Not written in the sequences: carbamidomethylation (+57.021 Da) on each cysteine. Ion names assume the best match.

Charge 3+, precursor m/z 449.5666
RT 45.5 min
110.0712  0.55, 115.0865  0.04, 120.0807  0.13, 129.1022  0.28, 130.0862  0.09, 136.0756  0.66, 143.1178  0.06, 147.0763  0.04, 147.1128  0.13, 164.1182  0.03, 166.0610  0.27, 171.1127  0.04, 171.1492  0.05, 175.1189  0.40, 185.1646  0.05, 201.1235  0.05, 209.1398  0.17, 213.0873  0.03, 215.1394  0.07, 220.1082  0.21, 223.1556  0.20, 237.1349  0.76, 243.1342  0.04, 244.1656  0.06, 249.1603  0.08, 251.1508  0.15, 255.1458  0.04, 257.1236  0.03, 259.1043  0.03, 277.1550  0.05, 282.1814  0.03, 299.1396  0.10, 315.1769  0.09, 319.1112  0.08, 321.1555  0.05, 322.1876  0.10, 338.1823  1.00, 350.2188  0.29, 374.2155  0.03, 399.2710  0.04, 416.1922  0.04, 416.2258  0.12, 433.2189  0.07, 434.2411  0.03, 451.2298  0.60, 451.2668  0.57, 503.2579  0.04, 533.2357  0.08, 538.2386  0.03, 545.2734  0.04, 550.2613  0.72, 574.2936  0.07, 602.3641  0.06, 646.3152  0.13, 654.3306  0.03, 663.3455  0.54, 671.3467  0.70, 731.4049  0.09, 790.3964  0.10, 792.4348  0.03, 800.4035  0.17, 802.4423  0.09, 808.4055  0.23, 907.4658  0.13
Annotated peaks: y1+ (175.1189), y3+ (374.2155), y4+ (503.2579), y5+ (574.2936), y6+ (671.3467), y7+ (808.4055), y8+ (907.4658), y7-H2O+ (790.3964), a2+ (299.1396), int IVH (350.2188), immonium H (110.0712), immonium Y (136.0756)
Ranking:
- YYIVHPAEAQR, 98%
Mods: none
Precursor error: +0.1 ppm
Explained intensity: 29%
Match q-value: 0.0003

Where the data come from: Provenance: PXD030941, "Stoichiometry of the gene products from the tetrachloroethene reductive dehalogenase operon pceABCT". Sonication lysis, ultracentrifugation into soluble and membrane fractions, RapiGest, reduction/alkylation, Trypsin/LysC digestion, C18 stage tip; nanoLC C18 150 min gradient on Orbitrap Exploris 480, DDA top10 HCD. Peptides were generated by digestion with trypsin. Source instrument: Orbitrap Exploris 480.